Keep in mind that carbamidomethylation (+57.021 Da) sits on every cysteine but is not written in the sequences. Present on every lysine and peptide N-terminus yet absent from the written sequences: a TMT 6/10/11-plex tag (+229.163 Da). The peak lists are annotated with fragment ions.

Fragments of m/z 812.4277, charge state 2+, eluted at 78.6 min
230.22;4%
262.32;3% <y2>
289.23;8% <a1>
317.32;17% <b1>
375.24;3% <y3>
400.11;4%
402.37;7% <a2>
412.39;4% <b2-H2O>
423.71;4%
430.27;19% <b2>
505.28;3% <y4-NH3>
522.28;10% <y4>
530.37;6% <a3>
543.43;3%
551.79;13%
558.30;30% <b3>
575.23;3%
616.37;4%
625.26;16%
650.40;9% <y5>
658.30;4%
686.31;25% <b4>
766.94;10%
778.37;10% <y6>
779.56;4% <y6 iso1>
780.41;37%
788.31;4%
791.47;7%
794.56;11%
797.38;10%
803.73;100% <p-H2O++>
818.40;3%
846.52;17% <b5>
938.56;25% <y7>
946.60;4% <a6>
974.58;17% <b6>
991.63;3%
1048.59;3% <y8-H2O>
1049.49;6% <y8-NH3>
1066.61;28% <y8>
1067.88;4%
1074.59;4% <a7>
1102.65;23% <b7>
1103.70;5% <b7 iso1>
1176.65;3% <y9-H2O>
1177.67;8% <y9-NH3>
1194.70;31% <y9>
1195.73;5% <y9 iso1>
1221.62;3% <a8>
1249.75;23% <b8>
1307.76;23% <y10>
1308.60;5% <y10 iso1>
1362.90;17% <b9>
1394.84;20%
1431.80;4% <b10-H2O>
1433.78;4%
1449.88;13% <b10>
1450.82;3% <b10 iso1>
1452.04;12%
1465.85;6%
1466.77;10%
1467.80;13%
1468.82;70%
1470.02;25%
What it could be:
  SLQQCQQFLSR (0.99)
Calculated mass: 1622.8402 Da
Bond coverage: 10 of 10
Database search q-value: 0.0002
Source protein: Tubulin gamma chain (PAPYR_7514, A0ABQ8UFI4)
Species: Paratrimastix pyriformis
Order taken from the database: none

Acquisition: The sample material stems from Paratrimastix pyriformis. The sample: material: cells; tmt channels: differential centrifugation subcellular fractions (LOPIT). The peptides come from proteins digested with trypsin. For these measurements the instrument was Orbitrap Fusion and fragmentation was done by CID. The fragment scans are low resolution (about ±0.5 m/z).